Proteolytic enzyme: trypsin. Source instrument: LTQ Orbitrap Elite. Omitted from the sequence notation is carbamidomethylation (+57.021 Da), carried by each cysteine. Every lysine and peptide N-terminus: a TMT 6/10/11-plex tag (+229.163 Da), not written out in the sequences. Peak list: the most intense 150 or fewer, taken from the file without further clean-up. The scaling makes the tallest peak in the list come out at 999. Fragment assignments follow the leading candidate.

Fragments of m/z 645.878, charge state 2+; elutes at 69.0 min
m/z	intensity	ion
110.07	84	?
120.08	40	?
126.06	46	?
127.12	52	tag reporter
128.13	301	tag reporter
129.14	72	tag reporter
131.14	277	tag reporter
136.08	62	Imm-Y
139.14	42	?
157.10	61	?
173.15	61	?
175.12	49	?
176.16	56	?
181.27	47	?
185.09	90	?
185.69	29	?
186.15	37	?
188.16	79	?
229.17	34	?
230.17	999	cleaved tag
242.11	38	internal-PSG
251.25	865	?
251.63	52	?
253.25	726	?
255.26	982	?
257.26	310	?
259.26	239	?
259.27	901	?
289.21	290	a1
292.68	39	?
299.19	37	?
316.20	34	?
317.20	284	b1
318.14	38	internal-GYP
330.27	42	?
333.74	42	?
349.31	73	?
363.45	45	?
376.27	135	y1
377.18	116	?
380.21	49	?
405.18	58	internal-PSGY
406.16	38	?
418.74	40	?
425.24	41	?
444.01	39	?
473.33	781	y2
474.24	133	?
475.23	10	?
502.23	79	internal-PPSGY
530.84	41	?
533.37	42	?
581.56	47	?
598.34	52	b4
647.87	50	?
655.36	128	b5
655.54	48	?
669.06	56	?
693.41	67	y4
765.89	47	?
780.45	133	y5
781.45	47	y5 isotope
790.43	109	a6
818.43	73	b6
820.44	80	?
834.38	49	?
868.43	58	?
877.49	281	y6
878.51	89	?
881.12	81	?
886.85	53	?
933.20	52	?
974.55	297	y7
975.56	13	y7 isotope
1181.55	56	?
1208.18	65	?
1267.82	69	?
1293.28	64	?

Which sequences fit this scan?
{"SPPSGYPK": "99%"}

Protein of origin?
Peptidase metallopeptidase domain-containing protein (MGAL_10B057726, A0A8B6D8S4), residues 383 to 390; number of other genes with the same peptide: 1.

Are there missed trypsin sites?
No.